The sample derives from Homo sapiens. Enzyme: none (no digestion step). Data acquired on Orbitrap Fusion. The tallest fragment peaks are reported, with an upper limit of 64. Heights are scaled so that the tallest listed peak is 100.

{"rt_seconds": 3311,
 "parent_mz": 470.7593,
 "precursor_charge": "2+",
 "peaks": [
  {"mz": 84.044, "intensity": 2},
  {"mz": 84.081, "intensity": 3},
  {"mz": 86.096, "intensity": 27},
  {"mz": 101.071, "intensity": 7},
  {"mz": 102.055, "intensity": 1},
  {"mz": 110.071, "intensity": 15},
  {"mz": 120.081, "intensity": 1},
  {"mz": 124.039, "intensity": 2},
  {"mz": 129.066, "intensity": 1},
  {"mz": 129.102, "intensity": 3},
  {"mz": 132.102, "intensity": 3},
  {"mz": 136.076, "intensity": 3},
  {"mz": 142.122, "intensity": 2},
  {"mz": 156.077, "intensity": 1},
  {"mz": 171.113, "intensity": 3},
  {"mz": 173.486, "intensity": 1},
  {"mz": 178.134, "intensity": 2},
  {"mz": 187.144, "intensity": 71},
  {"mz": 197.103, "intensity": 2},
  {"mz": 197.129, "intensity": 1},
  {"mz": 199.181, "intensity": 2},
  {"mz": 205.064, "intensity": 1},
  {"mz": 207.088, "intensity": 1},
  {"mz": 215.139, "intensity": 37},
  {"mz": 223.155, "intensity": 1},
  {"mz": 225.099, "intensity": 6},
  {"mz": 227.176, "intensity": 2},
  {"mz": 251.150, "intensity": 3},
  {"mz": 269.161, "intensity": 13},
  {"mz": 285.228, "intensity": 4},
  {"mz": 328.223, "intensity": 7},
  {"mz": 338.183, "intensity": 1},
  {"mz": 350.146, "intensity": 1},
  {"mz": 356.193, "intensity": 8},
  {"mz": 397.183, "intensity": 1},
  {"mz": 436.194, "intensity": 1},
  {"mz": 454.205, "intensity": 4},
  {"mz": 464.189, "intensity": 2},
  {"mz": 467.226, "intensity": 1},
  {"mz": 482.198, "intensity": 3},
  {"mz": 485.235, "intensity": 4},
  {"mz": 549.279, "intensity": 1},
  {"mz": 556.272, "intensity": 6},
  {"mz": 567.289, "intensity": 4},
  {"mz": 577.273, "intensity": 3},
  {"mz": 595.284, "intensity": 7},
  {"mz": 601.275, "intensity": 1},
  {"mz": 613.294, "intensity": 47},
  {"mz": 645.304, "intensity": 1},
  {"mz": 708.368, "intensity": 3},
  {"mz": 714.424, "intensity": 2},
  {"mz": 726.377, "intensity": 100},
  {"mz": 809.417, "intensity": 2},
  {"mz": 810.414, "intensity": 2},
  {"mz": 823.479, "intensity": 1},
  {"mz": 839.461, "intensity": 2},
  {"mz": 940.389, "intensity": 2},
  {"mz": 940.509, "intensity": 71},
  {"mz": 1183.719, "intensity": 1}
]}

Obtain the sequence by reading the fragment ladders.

The precursor ion (m/z 470.7593, charge 2+) has a neutral mass of 939.504 Da.

y ions read from the C-terminal end; the starting point is water plus a proton (19.018):
y1 132.102: +113.084 = L/I
y2 269.161: +137.059 = H
y3 356.193: +87.032 = S
y4 485.235: +129.042 = E
y5 556.272: +71.037 = A
y6 613.294: +57.022 = G
y7 726.377: +113.083 = L/I
y8 839.461: +113.084 = L/I
Mass difference, last y ion to MH+: 101.05 = T

The b-ion series, read from the N-terminus, with a start of 1.007 (one proton):
b2 215.139: +214.132 = a gap consistent with L/I + T
b3 328.223: +113.084 = L/I
b ion 809.417: +481.194 = a gap, not read here
What remains between the final b ion and the whole peptide (MH+, less water)? 113.08 = L/I

Matched peptide: TLLGAESHL. Calculated mass: 939.503 Da. The mass differences alone cannot distinguish L from I.

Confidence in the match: 99%
Assigned peaks:
84.044,immonium E-H2O
86.096,immonium L/I
101.071,internal GA-CO
102.055,immonium E
110.071,immonium H
129.066,internal GA
132.102,y1
171.113,internal LG
187.144,a2
197.103,internal SH-CO
197.129,b2-H2O
199.181,internal LL-CO
207.088,internal SH-H2O
215.139,b2
225.099,internal SH
227.176,internal LL
251.150,y2-H2O
269.161,y2
328.223,b3
338.183,y3-H2O
356.193,y3
467.226,y4-H2O
485.235,y4
556.272,y5
595.284,y6-H2O
613.294,y6
708.368,y7-H2O
726.377,y7
809.417,b8
839.461,y8
940.509,prec